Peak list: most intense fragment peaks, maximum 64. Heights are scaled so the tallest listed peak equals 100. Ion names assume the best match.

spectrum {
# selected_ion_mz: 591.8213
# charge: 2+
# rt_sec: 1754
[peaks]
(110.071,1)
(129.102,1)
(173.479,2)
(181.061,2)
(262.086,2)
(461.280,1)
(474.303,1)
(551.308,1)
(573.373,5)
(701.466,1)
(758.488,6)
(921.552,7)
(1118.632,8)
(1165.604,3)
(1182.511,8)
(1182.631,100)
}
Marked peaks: b2 = 262.09, y8++ = 461.28, y4 = 474.30, y5 = 573.37, y6 = 701.47, y7 = 758.49, y8 = 921.55, precursor = 1182.63
Candidates:
* NM(ox)YGKVVTVR	99%
Chemical formula: C51H87N15O15S
Precursor error: +4.5 ppm
Matched intensity: 83%
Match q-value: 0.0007
Protein's organism: Homo sapiens
Order not shown by the fragments: N1-M2, V7-R10

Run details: organism=Homo sapiens. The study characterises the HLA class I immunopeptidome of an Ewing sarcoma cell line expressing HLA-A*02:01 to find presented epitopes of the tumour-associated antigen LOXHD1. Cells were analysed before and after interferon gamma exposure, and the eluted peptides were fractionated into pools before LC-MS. The sample: run type: fraction series; strain: SK-N-MC expressing HLA-A*02:01; material: cells; health: Ewing sarcoma; treatment: untreated; extract: HLA class I peptides (bb7.2 immunoprecipitation); fraction: 5. There was no protease digestion in this experiment. The instrument used was Orbitrap Fusion.